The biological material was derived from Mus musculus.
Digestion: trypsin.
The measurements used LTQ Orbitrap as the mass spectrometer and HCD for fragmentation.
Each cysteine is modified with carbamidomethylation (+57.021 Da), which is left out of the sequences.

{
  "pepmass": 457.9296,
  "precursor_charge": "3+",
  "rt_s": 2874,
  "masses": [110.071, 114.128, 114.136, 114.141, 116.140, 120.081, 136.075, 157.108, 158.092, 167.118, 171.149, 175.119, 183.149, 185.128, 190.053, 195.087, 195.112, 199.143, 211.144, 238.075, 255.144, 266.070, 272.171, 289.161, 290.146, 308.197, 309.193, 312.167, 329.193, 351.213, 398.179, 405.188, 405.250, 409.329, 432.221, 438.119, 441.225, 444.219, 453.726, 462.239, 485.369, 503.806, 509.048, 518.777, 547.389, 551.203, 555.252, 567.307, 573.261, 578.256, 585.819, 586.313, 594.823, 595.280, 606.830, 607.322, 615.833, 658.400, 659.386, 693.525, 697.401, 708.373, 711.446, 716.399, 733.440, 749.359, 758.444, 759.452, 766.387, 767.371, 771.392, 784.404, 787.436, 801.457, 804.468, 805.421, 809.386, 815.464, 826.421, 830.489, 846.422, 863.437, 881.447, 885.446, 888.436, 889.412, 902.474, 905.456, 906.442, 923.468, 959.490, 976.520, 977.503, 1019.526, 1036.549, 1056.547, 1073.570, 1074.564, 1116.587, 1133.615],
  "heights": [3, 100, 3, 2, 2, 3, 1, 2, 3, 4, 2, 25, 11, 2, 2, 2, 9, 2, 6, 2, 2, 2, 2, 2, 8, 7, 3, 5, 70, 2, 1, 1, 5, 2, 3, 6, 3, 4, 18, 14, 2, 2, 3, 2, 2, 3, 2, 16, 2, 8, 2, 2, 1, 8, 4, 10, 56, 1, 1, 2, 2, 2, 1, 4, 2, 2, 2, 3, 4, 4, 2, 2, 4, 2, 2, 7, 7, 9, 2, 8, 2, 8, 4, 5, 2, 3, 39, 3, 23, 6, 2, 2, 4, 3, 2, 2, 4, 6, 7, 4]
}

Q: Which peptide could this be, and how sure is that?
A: [+28.0313]-LPPLPPREDGPR
Chance of being right: 90%
Not ruled out: nothing close

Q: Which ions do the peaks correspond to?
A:
ion	m/z
a(1)	114.128
y(3)	329.193
y(11)++	615.833
y(1)	175.119
y(8)-NH3	906.442
y(8)-NH3++	453.726
y(10)++	567.307
y(8)++	462.239
int. PL-CO	183.149
y(11)-NH3++	607.322
int. PP	195.112
int. PPRED	595.280
y(7)-NH3	809.386
int. PPL	308.197
y(10)-NH3	1116.587
int. PL	211.144
y(8)	923.468
y(3)-NH3	312.167
int. PPLP	405.250
y(11)-H2O++	606.830
y(4)	444.219
int. PP-CO	167.118
y(10)	1133.615
y(1)-NH3	158.092
y(9)-NH3	1019.526
y(8)-H2O	905.456
y(2)	272.171
y(2)-NH3	255.144
y(7)	826.421
y(5)	573.261
y(9)	1036.549
y(5)-H2O	555.252
y(1)-H2O	157.108
int. PPR	351.213
y(9)++	518.777
int. PPLPPR	658.400

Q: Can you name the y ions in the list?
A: y1, y2, y3, y4, y5, y7, y8, y9, y10 and y11.

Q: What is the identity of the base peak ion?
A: The peak at m/z 114.128 is a(1): the first residue (L), charge 1+, minus CO.

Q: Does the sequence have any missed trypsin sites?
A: 1 missed: after R7.

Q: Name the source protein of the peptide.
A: Protein CREG1 (Creg1, O88668), residues 46 to 57.